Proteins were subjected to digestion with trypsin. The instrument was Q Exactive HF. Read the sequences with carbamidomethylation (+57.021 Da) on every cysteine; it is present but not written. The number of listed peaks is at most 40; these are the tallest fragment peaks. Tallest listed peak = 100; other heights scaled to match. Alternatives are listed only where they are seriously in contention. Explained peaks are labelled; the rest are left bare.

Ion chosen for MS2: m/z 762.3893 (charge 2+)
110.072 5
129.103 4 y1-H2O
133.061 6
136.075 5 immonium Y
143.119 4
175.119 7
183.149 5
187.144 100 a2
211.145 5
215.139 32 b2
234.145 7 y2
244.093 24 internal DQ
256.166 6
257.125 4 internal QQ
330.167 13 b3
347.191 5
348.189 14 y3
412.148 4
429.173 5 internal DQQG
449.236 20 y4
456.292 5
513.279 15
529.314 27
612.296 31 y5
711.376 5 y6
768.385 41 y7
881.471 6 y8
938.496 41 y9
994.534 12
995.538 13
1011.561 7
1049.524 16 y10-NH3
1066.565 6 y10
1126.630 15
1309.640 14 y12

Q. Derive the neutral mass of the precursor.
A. 1522.764 Da, from (m/z − 1.00728) × 2.

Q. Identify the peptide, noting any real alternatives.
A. TLDQQGIGVYTNSK (secure, 99%)